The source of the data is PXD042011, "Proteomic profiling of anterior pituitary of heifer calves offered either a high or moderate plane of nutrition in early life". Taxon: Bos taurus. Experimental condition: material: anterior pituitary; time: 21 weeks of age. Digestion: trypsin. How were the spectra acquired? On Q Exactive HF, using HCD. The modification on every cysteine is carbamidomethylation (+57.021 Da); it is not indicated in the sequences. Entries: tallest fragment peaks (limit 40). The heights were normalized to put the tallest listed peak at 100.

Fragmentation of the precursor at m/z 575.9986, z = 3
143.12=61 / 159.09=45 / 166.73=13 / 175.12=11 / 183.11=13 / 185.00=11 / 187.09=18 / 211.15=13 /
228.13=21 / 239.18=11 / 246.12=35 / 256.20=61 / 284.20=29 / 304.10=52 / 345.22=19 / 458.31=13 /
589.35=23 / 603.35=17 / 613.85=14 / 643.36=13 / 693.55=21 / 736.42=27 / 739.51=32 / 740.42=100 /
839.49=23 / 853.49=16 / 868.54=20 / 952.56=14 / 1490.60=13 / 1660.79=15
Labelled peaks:
  175.12 y1
  643.36 y5
  740.42 y6
  839.49 y7
  952.56 y8
  228.13 b2
  603.35 y11-18(2+)
  284.20 int. GLL
Plausible peptides:
#1 LNFQTGLLVPAHIFR (confidence 0.90)
Molecular formula: C82H128N22O19 | Precursor mass error: +0.8 ppm | Backbone bonds with an ion: 6 of 14 | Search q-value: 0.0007 | Protein: Fibulin-2 (FBLN2, E1BEB4) | Protein positions: 1114-1128 | Protein's organism: Bos taurus | Neutral mass: 1724.974 Da | Order not shown by the fragments: L1-N2, F3-L7, A11-F14